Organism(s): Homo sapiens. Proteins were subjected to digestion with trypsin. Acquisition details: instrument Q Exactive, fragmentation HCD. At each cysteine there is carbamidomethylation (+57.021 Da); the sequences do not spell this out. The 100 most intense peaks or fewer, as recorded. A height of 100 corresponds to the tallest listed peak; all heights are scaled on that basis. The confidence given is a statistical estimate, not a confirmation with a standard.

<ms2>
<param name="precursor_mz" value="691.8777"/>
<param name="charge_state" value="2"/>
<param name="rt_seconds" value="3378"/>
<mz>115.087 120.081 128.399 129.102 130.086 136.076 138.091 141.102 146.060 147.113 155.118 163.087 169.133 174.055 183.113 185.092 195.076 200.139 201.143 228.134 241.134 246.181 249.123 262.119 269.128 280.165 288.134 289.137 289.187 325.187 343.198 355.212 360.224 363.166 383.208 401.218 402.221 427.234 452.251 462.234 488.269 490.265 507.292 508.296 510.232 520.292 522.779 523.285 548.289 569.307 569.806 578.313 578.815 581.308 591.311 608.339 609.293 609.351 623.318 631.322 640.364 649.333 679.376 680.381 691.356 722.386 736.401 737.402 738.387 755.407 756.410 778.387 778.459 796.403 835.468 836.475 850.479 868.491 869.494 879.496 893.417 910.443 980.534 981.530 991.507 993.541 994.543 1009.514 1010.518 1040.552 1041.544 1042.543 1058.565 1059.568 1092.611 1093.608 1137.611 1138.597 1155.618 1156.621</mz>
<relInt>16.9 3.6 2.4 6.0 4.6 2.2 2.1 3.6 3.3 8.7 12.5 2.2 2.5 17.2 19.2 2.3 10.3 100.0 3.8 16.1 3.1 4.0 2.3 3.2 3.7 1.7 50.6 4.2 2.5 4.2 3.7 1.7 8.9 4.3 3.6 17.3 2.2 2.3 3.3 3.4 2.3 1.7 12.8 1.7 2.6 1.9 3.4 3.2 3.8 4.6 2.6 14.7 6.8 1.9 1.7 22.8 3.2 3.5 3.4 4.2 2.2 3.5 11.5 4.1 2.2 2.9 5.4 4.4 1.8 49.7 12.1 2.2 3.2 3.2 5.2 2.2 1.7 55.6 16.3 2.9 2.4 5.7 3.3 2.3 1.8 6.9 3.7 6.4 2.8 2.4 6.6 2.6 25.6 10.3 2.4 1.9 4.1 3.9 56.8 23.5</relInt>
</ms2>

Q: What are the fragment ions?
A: y1 at 147.113; y2 at 246.181; y3 at 360.224; y4 at 507.292; y5 at 608.339; y6 at 755.407; y7 at 868.491; y8 at 1058.565; y9 at 1155.618; y9 2+ at 578.313; b2 at 228.134; b3 at 325.187; y1-H2O at 129.102; y1-NH3 at 130.086; y3-NH3 at 343.198; y4-NH3 at 490.265; y5-NH3 at 591.311; y6-NH3 at 738.387; y7-H2O at 850.479; y8-H2O at 1040.552; y8-NH3 at 1041.544; y9-H2O at 1137.611; y9-NH3 at 1138.597; y9-H2O 2+ at 569.307; a2 at 200.139; internal FT at 249.123; internal FN at 262.119; internal PW[Trp->Kynurenin] at 288.134; internal TFN at 363.166; internal LPW[Trp->Kynurenin] at 401.218; internal TFNV at 462.234; internal FTFN at 510.232; internal PW[Trp->Kynurenin]LF at 548.289; internal PW[Trp->Kynurenin]LFT at 649.333; internal PW[Trp->Kynurenin]LFTF at 796.403; F immonium at 120.081; a2 M+1 at 201.143; internal PW[Trp->Kynurenin] M+1 at 289.137; internal LPW[Trp->Kynurenin] M+1 at 402.221; y4 M+1 at 508.296; y9-H2O 2+ M+1 at 569.806; y9 2+ M+1 at 578.815; y6 M+1 at 756.410; y7 M+1 at 869.494; y8-NH3 M+1 at 1042.543; y8 M+1 at 1059.568; y9 M+1 at 1156.621

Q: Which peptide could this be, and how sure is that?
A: NLPW[Trp->Kynurenin]LFTFNVK
Match probability: 0.90

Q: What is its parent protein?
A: Band 4.1-like protein 2 (EPB41L2, O43491), residues 285 to 295.

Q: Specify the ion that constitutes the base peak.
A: It is a2 at m/z 200.139: the first 2 residues (NL), charge 1+, minus CO.

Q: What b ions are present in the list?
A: b2 and b3.